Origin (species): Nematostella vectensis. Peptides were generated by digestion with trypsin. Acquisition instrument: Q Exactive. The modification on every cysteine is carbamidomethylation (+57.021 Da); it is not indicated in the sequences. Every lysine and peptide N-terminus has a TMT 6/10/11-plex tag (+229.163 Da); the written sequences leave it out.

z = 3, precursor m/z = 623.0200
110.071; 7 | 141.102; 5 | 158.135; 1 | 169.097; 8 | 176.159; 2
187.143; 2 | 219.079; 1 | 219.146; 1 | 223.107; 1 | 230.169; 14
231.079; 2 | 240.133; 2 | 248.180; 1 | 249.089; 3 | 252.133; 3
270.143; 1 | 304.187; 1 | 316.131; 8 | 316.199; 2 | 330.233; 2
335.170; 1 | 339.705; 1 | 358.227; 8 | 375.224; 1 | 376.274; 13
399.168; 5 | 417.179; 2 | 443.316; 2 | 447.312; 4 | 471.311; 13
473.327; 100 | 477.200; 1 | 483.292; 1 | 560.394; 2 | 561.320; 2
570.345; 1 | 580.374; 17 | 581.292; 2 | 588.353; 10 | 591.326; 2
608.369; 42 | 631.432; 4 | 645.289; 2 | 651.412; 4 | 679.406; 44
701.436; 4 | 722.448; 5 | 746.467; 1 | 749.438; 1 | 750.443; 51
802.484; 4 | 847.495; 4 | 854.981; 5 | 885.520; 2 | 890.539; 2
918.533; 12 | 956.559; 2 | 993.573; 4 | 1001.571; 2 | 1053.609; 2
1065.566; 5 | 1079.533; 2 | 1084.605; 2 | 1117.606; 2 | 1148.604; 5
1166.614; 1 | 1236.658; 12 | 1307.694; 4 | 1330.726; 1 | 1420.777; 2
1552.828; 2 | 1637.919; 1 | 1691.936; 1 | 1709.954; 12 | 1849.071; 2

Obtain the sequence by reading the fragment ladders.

A neutral mass of 1866.038 Da follows from the precursor at m/z 623.0200 with charge 3+.

y ladder, read from the C-terminal end, beginning with water plus a proton (19.018):
y1 376.274: +357.256 = K(+229.16)
y2 473.327: +97.053 = P
y3 588.353: +115.026 = D
y4 701.436: +113.083 = L/I
y5 802.484: +101.048 = T
y? 1117.606: +315.122 = a gap (could be E + W, in either order)
MH+ - last y ion: 749.44 = residues not identified by this step

Stepping through the b ions from the N-terminus, beginning from a proton (1.007):
b1 358.227: +357.220 = Q with the terminal +229.16
b2 471.311: +113.084 = L/I
b3 608.369: +137.058 = H
b4 679.406: +71.037 = A
b5 750.443: +71.037 = A
b6 847.495: +97.052 = P
b7 918.533: +71.038 = A
b8 1065.566: +147.033 = M(+15.99)
b9 1166.614: +101.048 = T

With a calculated mass of 1866.044 Da, QLHAAPAM(+15.99)TLDPK is the matched peptide. Caveat: nothing in these steps tells L from I.

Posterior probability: 99%
Annotated peaks: 376.274 (y1) | 473.327 (y2) | 588.353 (y3) | 701.436 (y4) | 802.484 (y5) | 1117.606 (y8) | 358.227 (b1) | 471.311 (b2) | 608.369 (b3) | 679.406 (b4) | 750.443 (b5) | 847.495 (b6) | 918.533 (b7) | 1065.566 (b8) | 1166.614 (b9) | 570.345 (y3-18) | 885.520 (y6-64) | 956.559 (y7-64) | 1053.609 (y8-64) | 1001.571 (b8-64) | 1148.604 (b9-18) | 1330.726 (b11-64) | 330.233 (a1) | 443.316 (a2) | 580.374 (a3) | 651.412 (a4) | 722.448 (a5) | 890.539 (a7) | 141.102 (int(AP-28)) | 169.097 (int(AP)) | 219.079 (int(AM(+15.99))) | 231.079 (int(M(+15.99)T-18)) | 240.133 (int(AAP)) | 249.089 (int(M(+15.99)T)) | 316.131 (int(PAM(+15.99))) | 417.179 (int(PAM(+15.99)T)) | 477.200 (int(M(+15.99)TLD)) | 645.289 (int(PAM(+15.99)TLD)) | 110.071 (Imm-H) | 230.169 (cleaved tag)